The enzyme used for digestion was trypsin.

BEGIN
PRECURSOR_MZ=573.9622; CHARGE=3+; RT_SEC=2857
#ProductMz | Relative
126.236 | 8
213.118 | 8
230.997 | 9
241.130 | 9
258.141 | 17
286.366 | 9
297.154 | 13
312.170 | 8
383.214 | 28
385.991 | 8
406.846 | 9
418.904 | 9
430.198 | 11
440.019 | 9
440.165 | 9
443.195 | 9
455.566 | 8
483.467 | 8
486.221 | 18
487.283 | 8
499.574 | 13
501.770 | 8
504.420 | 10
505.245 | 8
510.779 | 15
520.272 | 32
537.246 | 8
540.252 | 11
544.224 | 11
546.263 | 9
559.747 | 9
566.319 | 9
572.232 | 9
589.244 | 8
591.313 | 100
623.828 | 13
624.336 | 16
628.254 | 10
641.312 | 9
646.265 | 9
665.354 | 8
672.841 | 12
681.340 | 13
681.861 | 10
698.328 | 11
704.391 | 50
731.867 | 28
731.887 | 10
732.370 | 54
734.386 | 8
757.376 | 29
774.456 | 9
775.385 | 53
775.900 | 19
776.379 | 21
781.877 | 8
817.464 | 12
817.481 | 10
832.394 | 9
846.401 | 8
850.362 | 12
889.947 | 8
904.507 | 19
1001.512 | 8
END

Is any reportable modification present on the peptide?
Yes, this peptide has carbamidomethylation on the N-terminus.

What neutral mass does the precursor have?
The expression (m/z − 1.00728) × 3 evaluates to 1718.865 Da.

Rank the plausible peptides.
(+57.02)-LSTDDLNSLIAHAHR
Probability correct: 0.85

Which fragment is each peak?
383.214 [y3+] | 520.272 [y4+] | 591.313 [y5+] | 704.391 [y6+] | 817.481 [y7+] | 904.507 [y8+] | 566.319 [y10++] | 623.828 [y11++] | 681.340 [y12++] | 731.867 [y13++] | 775.385 [y14++] | 258.141 [b2+] | 589.244 [b5+] | 1001.512 [y9-NH3+] | 672.841 [y12-NH3++]

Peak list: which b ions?
b2 and b5.

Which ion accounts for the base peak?
The signal at m/z 591.313 corresponds to y5+, namely the last 5 residues (AHAHR), charge 1+.

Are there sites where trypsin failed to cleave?
There are none.

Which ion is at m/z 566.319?
The ion y10++ accounts for m/z 566.319: the last 10 residues (LNSLIAHAHR), charge 2+.